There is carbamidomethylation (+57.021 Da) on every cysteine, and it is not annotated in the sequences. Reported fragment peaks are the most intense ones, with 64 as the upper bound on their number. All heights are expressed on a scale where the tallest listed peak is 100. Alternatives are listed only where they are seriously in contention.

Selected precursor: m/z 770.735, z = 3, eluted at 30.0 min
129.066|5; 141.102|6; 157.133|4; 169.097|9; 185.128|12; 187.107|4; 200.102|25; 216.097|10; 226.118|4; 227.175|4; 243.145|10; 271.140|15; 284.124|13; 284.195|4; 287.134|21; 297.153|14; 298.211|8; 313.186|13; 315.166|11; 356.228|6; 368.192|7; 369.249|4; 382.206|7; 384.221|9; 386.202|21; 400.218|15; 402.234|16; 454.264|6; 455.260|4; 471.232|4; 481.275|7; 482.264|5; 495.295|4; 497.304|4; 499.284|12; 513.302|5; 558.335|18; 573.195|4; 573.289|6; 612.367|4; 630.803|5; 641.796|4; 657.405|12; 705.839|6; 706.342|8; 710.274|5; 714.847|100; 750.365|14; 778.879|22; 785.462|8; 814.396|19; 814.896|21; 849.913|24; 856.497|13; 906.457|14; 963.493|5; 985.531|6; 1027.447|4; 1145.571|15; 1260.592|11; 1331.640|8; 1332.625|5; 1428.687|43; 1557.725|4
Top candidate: VSQALIAAGAPADCEAQVRPSAK (0.99)
Modifications: only the fixed ones | Explained intensity: 88% | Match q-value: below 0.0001 | Measured neutral mass: 2309.183 Da | Order taken from the database: V1-S2, P20-K23
Fragment ions:
m/z 714.847: y13^2
m/z 1428.687: y13
m/z 200.102: QA internal
m/z 849.913: y17^2
m/z 778.879: y15^2
m/z 287.134: SQA internal
m/z 814.896: y16^2 13C
m/z 386.202: b4
m/z 814.396: y16^2
m/z 558.335: y5
m/z 402.234: y4
m/z 400.218: SQAL internal
m/z 1145.571: y10
m/z 271.140: AAGA internal
m/z 750.365: y14^2
m/z 906.457: y18^2
m/z 297.153: b3-H2O
m/z 284.124: PAD internal
m/z 856.497: y8
m/z 313.186: QAL internal
m/z 185.128: AL internal
m/z 499.284: b5
m/z 657.405: y6
m/z 1260.592: y11
m/z 315.166: b3
m/z 216.097: SQ internal
m/z 384.221: y4-H2O
m/z 169.097: b2-H2O
m/z 1331.640: y12
m/z 298.211: ALI internal
m/z 785.462: y7
m/z 706.342: y13-H2O^2 13C
m/z 481.275: b5-H2O
m/z 368.192: b4-H2O
m/z 573.289: y10^2
m/z 705.839: y13-H2O^2
m/z 985.531: y9
m/z 129.066: AG internal
m/z 630.803: y11^2
m/z 482.264: b5-NH3
m/z 369.249: ALIA internal
m/z 612.367: b6
m/z 187.107: b2
m/z 226.118: GAP internal
m/z 573.195: PADCE internal
m/z 227.175: LI internal
m/z 157.133: AL-CO internal

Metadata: The peptides result from digestion with trypsin. The mass spectrometer used was Q Exactive, with HCD as the fragmentation method.